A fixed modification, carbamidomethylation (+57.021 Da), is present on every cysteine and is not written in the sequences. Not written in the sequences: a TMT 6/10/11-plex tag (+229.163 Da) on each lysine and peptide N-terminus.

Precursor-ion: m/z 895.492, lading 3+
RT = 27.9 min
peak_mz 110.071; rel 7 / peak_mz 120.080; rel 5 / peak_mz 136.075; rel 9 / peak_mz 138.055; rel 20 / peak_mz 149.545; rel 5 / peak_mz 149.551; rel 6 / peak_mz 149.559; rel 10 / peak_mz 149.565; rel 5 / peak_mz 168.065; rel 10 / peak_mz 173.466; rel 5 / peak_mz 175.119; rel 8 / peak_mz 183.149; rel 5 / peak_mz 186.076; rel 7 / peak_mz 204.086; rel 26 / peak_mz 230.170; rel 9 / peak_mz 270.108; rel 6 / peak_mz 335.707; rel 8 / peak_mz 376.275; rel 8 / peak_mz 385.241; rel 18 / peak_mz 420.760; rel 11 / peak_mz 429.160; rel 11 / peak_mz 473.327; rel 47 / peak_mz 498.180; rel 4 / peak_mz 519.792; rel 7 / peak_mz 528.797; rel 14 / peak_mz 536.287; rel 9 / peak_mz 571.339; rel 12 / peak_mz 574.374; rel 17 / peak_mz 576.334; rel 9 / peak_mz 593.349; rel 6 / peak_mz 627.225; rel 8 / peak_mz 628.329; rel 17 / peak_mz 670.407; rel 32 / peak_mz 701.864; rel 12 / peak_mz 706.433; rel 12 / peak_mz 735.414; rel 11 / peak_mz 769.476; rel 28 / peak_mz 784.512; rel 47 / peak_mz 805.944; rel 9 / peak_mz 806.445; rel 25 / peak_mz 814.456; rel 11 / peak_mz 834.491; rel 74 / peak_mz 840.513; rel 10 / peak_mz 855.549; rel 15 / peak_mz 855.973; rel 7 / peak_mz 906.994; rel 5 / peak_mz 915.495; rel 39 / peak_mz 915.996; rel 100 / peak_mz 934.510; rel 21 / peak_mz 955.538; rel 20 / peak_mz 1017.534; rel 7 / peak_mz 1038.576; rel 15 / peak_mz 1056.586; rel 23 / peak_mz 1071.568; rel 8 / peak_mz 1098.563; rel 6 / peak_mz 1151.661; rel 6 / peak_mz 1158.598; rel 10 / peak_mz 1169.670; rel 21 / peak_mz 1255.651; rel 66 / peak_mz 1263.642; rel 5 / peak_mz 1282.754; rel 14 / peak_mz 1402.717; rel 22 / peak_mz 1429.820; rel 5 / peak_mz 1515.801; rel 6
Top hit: QNVVVADTLIFPSHQAGAGVLYR
Match confidence: 99%
Elemental formula: C119[13C]4H195N32[15N]O34
Calculated monoisotopic mass: 2683.4649 Da
Share of listed intensity explained: 42%
Bond coverage: 15 of 22
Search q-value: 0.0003
Protein's organism: Chaetomium thermophilum
Neutral mass: 2683.454 Da
Order not shown by the fragments: Q1-V3, G17-Y22
Explained peaks:
1255.651,y12+
670.407,b4+
769.476,b5+
806.445,y8+
1056.586,b8+
1402.717,y13+
934.510,y9+
1169.670,b9+
955.538,b7+
628.329,y12++
1038.576,b8-H2O+
1282.754,b10+
571.339,b3+
701.864,y13++
735.414,y7+
1158.598,y11+
840.513,b6+
230.170,intact tag
136.075,imm Y
536.287,y10++
805.944,y15-H2O++
1071.568,y10+
175.119,y1+
110.071,imm H
1151.661,b9-H2O+
1515.801,y14+
120.080,imm F
1429.820,b11+

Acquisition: The sample derives from Thermochaetoides thermophila. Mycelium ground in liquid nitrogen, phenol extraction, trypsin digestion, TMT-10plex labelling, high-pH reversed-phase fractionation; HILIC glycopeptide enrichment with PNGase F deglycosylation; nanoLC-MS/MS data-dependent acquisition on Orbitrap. The peptides come from proteins digested with trypsin. How were the spectra acquired? On Q Exactive Plus, using HCD.